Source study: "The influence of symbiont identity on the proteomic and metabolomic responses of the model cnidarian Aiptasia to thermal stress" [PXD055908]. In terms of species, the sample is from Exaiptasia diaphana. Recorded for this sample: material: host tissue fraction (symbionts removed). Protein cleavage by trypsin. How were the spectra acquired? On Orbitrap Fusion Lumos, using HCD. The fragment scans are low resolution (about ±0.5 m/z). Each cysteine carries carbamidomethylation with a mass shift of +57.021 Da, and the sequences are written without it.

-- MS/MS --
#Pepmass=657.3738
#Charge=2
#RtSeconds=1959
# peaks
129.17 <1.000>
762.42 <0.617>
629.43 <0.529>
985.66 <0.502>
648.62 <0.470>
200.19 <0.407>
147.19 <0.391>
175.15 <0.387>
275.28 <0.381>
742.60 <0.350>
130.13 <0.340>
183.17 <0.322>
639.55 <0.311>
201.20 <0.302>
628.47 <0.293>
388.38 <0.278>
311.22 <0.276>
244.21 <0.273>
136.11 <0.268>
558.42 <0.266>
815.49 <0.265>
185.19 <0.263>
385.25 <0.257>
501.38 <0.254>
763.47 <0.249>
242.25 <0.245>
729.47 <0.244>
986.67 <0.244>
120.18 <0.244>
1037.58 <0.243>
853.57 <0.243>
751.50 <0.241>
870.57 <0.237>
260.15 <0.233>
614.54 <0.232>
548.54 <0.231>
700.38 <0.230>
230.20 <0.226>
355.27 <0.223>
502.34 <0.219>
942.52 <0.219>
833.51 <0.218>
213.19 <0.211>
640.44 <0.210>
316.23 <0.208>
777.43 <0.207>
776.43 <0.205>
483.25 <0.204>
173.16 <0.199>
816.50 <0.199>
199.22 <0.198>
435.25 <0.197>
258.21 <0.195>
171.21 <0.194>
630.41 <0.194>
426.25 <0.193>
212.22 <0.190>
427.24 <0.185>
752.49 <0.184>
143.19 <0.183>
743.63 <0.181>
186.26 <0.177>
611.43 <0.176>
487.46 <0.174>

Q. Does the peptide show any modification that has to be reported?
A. Yes - acetylation on the N-terminus.

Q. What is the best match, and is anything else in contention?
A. (+42.01)-GTQDQGALLLKK - near certain

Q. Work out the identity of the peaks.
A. 147.19 y1 +K, 275.28 y2 +K, 388.38 y3 +L, 501.38 y4 +L, 614.54 y5 +L, 742.60 y7 +GA, 870.57 y8 +Q, 985.66 y9 +D, 629.43 b6, 700.38 b7 +A, 129.17 y1-18, 258.21 y2-17, 183.17 b2-18, 311.22 b3-18, 426.25 b4-18, 173.16 a2, 648.62 prec-18^2, 630.41 b6 isotope, 743.63 y7 isotope, 986.67 y9 isotope

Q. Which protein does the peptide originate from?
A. E2 ubiquitin-conjugating enzyme (A0A913Y2P8), residues 2 to 13.

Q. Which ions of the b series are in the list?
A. b6 and b7.